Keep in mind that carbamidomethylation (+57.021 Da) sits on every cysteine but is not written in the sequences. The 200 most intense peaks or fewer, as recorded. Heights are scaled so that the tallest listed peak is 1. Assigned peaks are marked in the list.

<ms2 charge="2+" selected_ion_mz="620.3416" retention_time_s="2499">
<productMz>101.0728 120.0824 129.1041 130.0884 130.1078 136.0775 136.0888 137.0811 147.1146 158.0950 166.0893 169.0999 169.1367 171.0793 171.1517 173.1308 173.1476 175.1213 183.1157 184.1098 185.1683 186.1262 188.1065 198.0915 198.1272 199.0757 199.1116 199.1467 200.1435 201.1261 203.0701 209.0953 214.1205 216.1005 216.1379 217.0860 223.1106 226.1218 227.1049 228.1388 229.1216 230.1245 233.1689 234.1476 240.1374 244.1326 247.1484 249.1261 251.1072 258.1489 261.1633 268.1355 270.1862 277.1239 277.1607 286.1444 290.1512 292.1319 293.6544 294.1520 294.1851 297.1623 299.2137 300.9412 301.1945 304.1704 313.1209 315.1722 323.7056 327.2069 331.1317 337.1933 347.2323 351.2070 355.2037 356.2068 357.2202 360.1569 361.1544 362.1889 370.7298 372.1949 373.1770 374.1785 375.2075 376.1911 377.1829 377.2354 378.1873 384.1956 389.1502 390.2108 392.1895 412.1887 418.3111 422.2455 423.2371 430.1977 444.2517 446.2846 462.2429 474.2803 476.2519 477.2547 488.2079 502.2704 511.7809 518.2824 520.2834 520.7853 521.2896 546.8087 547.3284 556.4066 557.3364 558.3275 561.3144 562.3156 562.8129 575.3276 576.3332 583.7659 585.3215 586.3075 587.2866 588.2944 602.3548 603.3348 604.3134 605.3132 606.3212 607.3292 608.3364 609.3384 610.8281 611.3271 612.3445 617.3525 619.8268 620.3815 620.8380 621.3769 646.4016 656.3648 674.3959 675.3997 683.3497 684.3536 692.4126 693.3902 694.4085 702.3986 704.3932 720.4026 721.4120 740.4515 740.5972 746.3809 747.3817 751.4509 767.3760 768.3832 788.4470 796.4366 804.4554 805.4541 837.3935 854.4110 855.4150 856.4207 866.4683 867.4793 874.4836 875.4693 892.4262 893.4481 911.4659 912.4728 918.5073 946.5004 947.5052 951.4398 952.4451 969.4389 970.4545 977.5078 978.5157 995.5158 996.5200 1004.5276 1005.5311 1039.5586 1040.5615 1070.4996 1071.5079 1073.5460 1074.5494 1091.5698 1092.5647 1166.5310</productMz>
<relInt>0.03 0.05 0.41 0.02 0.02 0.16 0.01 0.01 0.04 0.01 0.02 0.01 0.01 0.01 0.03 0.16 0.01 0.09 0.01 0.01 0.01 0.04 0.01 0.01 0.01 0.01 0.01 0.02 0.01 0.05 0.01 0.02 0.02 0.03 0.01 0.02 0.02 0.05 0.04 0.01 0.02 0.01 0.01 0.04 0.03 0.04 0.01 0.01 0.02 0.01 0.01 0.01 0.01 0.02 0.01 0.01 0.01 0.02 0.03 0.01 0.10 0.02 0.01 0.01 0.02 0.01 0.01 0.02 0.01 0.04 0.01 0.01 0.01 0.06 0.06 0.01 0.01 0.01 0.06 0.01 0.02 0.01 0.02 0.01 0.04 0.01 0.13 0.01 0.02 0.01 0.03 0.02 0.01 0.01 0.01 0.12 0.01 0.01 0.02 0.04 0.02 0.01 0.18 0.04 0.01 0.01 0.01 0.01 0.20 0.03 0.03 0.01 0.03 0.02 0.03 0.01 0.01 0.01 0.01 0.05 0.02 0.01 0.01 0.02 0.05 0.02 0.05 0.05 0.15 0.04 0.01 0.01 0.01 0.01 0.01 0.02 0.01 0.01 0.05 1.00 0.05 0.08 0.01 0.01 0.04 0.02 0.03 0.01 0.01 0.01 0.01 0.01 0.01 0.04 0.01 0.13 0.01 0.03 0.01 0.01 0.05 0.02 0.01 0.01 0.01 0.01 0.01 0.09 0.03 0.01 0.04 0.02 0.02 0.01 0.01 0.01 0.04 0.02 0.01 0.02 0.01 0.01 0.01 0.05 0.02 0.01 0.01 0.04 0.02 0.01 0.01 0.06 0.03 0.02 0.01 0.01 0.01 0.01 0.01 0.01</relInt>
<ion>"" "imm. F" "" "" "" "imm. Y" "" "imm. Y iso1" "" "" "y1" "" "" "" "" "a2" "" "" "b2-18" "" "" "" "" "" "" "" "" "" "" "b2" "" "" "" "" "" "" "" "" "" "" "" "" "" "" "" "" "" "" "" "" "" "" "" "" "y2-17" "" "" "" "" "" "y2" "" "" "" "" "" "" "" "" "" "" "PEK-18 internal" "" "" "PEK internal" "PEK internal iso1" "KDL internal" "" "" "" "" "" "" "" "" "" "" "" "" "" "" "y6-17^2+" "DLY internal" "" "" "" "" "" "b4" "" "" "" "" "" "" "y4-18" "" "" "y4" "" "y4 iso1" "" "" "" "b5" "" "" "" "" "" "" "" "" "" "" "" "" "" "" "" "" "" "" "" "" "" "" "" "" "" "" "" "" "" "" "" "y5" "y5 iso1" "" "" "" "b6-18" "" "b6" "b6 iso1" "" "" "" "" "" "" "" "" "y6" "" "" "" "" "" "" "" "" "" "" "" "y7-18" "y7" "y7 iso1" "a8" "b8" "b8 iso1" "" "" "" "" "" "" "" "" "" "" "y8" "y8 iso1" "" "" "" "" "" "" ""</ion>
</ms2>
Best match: TVKDLYPEKF
How sure: 99%
Formula: C59H90N12O17
Monoisotopic mass: 1238.6547 Da
Share of listed intensity explained: 20%
Backbone bonds with an ion: 7 of 9
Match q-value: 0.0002
Neutral mass: 1238.669 Da
Order not fixed by the main ion series: T1-V2, P7-E8

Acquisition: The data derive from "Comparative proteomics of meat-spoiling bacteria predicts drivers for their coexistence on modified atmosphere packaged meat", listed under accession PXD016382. Conditions of this sample: material: bacterial cells; medium: meat simulation medium; time: exponential growth phase. Proteolytic enzyme: trypsin. The spectra come from Q Exactive HF-X, and fragmentation was by HCD.